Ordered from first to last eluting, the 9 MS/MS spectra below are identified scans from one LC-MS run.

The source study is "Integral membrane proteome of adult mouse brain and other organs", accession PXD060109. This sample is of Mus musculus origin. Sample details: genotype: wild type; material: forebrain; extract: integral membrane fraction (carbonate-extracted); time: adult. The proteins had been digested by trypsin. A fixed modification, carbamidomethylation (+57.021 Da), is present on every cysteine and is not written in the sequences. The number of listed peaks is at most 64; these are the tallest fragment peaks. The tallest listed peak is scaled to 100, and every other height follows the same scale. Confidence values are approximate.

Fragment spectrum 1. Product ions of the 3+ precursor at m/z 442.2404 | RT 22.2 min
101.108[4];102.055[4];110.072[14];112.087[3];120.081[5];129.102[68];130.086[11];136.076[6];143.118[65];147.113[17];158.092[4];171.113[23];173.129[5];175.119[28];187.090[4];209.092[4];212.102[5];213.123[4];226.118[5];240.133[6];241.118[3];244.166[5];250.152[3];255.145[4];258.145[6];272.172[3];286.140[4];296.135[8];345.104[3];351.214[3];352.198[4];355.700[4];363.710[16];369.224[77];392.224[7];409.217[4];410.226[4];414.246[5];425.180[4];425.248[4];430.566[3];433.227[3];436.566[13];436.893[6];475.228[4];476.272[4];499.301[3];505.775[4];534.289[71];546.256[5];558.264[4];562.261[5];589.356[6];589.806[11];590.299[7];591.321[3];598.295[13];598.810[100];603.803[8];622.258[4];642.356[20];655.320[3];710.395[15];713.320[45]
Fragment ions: [(101.11, "a_1"), (102.06, "immonium E"), (112.09, "immonium R-NH3"), (158.09, "y_1-NH3"), (175.12, "y_1"), (212.10, "PGG internal"), (240.13, "b_2-H2O"), (241.12, "b_2-NH3"), (250.15, "y_5++"), (258.15, "b_2"), (355.70, "y_8++"), (436.57, "parent-NH3+++"), (499.30, "y_5"), (505.78, "y_11++"), (534.29, "y_12++"), (589.81, "y_13-H2O++"), (590.30, "y_13-NH3++"), (598.30, "b_6-NH3"), (598.81, "y_13++"), (710.40, "y_8")]
Potential peptides:
- KEGGSRPGGPGGIR 0.90
Intensity explained: 37%
Taxon: Mus musculus

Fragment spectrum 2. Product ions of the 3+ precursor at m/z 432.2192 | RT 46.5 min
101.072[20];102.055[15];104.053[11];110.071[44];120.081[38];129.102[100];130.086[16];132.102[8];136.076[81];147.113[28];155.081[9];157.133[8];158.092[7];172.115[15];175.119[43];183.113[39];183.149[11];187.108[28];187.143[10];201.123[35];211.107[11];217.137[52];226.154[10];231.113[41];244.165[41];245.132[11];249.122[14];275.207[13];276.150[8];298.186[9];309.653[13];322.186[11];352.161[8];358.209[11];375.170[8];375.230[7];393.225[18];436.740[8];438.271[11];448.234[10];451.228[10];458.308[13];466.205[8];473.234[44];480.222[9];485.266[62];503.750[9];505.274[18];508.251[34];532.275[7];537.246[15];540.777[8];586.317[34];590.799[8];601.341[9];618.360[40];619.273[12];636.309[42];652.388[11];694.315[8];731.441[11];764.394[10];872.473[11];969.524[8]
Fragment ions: [(110.07, "immonium H"), (129.10, "y_1-H2O"), (130.09, "y_1-NH3"), (136.08, "immonium Y"), (147.11, "y_1"), (187.11, "a_2"), (275.21, "y_2"), (352.16, "b_3"), (438.27, "y_3"), (466.21, "b_4"), (540.78, "y_8++"), (601.34, "y_4"), (694.32, "b_6")]
Potential peptides:
- DVHNLDYYKK 0.99
Intensity explained: 27%
Taxon: Mus musculus

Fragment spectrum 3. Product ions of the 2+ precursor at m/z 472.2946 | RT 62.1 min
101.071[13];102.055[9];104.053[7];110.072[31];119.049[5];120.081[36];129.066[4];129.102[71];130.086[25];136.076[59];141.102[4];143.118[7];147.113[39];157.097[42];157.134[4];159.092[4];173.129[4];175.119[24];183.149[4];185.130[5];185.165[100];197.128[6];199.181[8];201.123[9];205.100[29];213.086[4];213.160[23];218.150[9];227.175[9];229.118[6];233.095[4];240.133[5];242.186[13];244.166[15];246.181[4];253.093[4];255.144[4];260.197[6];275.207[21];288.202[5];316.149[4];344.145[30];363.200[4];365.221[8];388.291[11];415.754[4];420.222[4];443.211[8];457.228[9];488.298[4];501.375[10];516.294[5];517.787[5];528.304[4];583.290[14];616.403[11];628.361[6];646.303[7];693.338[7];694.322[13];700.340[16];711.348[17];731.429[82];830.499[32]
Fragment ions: [(129.10, "y_1-H2O"), (130.09, "y_1-NH3"), (147.11, "y_1"), (185.17, "a_2"), (213.16, "b_2"), (275.21, "y_2"), (344.15, "DDI internal"), (388.29, "y_3"), (415.75, "y_7++"), (443.21, "b_4"), (457.23, "DDIL internal"), (501.38, "y_4"), (616.40, "y_5"), (731.43, "y_6"), (830.50, "y_7")]
Potential peptides:
- LVDDILKK 0.99
Intensity explained: 48%
Taxon: Mus musculus

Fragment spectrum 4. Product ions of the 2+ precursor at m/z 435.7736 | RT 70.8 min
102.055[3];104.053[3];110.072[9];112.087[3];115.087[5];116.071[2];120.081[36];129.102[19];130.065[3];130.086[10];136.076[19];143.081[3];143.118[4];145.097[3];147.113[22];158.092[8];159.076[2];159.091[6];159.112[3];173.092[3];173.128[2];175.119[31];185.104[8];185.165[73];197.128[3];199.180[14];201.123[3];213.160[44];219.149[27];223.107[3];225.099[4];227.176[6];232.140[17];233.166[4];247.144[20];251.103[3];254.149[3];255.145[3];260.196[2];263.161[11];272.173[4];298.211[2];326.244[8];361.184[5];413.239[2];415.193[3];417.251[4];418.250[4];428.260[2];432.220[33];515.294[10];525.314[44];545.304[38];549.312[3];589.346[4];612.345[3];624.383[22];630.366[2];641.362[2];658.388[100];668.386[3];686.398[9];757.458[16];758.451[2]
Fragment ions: [(102.06, "immonium E"), (112.09, "immonium R-NH3"), (158.09, "y_1-NH3"), (175.12, "y_1"), (185.17, "a_2"), (199.18, "LL-CO internal"), (213.16, "b_2"), (227.18, "LL internal"), (232.14, "y_2"), (298.21, "LLA internal"), (326.24, "b_3"), (361.18, "y_3"), (415.19, "y_4-NH3"), (432.22, "y_4"), (545.30, "y_5"), (641.36, "y_6-NH3"), (658.39, "y_6"), (757.46, "y_7")]
Potential peptides:
- IVLLAEGR 0.99
Intensity explained: 53%
Taxon: Mus musculus

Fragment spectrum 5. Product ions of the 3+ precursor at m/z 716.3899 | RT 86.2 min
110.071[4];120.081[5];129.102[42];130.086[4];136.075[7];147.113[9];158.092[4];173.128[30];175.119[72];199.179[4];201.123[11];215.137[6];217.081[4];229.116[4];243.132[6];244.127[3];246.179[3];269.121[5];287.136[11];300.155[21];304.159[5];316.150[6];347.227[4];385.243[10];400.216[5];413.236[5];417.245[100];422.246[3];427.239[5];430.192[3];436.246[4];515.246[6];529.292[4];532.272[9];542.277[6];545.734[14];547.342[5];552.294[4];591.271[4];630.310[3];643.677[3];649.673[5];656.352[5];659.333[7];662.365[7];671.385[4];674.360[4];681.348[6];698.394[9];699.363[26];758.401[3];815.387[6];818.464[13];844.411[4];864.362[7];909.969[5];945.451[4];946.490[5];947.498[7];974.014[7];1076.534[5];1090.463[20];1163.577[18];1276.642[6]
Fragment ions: [(129.10, "y_1-H2O"), (130.09, "y_1-NH3"), (147.11, "y_1"), (173.13, "a_2"), (201.12, "b_2"), (246.18, "y_2"), (316.15, "DSL internal"), (347.23, "y_3"), (427.24, "b_8-H2O++"), (430.19, "KADD internal"), (436.25, "b_8++"), (547.34, "y_5"), (630.31, "b_6"), (649.67, "y_18+++"), (656.35, "b_12-H2O++"), (662.37, "y_6"), (758.40, "b_7"), (818.46, "y_8"), (844.41, "b_16++"), (909.97, "y_17++"), (947.50, "y_9"), (974.01, "y_18++"), (1076.53, "y_10"), (1163.58, "y_11"), (1276.64, "y_12")]
Potential peptides:
- SIKADDKLISEEGVDSLTVK 0.90
Intensity explained: 33%
Taxon: Mus musculus

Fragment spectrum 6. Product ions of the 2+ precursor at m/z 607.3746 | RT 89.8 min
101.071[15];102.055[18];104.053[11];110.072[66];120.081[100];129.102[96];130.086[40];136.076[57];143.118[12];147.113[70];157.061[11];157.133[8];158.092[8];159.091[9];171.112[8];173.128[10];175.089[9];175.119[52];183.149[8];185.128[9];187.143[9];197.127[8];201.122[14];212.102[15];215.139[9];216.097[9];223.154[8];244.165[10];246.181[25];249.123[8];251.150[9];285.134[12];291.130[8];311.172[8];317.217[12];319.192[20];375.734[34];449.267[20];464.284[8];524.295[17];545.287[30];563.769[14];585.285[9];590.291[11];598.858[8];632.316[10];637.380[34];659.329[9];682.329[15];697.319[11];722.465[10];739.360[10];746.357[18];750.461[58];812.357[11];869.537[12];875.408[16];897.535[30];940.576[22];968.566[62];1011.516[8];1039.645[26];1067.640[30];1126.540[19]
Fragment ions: [(120.08, "immonium F"), (129.10, "y_1-H2O"), (130.09, "y_1-NH3"), (143.12, "AV-CO internal"), (147.11, "y_1"), (171.11, "AV internal"), (197.13, "PV internal"), (246.18, "y_2"), (311.17, "PVN internal"), (317.22, "y_3"), (319.19, "b_6++"), (375.73, "b_7++"), (449.27, "b_8++"), (464.28, "y_4"), (524.30, "b_5"), (598.86, "parent-NH3++"), (637.38, "b_6"), (722.47, "a_7"), (750.46, "b_7"), (869.54, "a_8"), (897.54, "b_8"), (940.58, "a_9"), (968.57, "b_9"), (1039.65, "a_10"), (1067.64, "b_10")]
Potential peptides:
- RGPVNIIFAVK 0.99
Intensity explained: 57%

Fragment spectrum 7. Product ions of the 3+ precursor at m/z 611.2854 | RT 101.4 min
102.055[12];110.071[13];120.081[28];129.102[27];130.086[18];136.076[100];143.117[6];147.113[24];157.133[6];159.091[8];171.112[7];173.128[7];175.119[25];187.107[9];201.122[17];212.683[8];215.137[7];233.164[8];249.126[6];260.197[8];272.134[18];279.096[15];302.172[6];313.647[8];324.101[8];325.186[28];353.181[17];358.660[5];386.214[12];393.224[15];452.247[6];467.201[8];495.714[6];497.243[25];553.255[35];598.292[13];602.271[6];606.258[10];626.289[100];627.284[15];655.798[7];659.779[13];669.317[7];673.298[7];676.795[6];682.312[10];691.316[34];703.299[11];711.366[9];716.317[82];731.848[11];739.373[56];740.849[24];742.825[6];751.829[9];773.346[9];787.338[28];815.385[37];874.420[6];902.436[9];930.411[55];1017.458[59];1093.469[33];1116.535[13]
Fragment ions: [(102.06, "immonium E"), (120.08, "immonium F"), (136.08, "immonium Y"), (175.12, "y_1"), (249.13, "b_4++"), (272.13, "b_2"), (279.10, "YD internal"), (313.65, "b_5++"), (324.10, "YC internal"), (358.66, "y_5++"), (393.22, "y_3"), (497.24, "b_4"), (553.26, "y_4"), (598.29, "a_5"), (626.29, "b_5"), (716.32, "y_5"), (739.37, "b_6"), (815.39, "y_6"), (902.44, "b_7"), (930.41, "y_7"), (1017.46, "b_8"), (1093.47, "y_8"), (1116.54, "b_9")]
Potential peptides:
- RDPQELYDVYCFAR 0.99
Intensity explained: 61%
Taxon: Mus musculus

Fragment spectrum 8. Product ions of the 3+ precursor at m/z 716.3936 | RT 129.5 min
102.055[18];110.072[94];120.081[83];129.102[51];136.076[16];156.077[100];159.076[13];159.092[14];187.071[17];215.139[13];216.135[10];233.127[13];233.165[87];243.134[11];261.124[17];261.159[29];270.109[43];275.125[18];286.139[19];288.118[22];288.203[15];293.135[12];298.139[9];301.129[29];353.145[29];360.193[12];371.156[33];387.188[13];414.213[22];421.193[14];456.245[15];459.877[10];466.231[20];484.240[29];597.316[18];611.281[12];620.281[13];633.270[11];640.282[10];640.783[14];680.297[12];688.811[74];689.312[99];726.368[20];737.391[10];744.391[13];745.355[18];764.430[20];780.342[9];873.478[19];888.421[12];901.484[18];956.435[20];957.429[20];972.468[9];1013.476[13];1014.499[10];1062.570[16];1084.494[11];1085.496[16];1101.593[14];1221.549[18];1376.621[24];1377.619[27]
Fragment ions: [(102.06, "immonium E"), (110.07, "immonium H"), (120.08, "immonium F"), (136.08, "immonium Y"), (159.09, "immonium W"), (288.20, "y_2"), (764.43, "y_6"), (873.48, "y_15++"), (901.48, "y_7"), (1101.59, "y_9")]
Potential peptides:
- WSKPYVATLSLHSLFELR 0.90
Intensity explained: 20%
Probable second peptide in the scan: IFPGDTILETGEVIPPMRDFPDQHH, charge 4, m/z 716.10; its peaks: y_1 156.08, b_2 261.16, y_2 293.14, y_3 421.19, y_5 633.27, b_7 744.39, y_6 780.34

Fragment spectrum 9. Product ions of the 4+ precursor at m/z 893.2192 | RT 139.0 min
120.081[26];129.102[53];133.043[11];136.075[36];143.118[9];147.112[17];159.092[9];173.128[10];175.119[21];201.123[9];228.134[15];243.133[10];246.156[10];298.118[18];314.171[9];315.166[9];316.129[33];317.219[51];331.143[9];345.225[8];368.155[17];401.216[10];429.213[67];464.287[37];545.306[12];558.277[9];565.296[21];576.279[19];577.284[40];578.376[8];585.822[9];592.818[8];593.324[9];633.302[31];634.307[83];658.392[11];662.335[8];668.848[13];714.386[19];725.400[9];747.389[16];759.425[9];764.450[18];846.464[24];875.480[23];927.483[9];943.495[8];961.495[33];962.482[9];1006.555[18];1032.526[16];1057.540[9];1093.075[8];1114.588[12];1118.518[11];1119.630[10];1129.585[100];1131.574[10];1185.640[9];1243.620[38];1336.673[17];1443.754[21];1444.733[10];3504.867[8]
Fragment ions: [(133.04, "immonium C(cam)"), (136.08, "immonium Y"), (175.12, "y_1"), (228.13, "LGG internal"), (246.16, "y_2"), (314.17, "LEA internal"), (315.17, "SLN internal"), (331.14, "GIC internal"), (345.23, "y_3"), (545.31, "y_5"), (565.30, "y_11++"), (658.39, "y_6"), (668.85, "b_13++"), (725.40, "b_14++"), (759.43, "y_7"), (846.46, "y_8"), (875.48, "b_8-NH3"), (943.50, "y_9-H2O"), (961.50, "y_9"), (962.48, "b_19-NH3++"), (1006.56, "b_10"), (1032.53, "y_10"), (1119.63, "b_11"), (1129.59, "y_11"), (1243.62, "y_12"), (1336.67, "b_13"), (1443.75, "y_14")]
Potential peptides:
- KTYITTALGGICGIIGSAYSVSLNPADSTLEAVAR 0.90
Intensity explained: 41%
Taxon: Mus musculus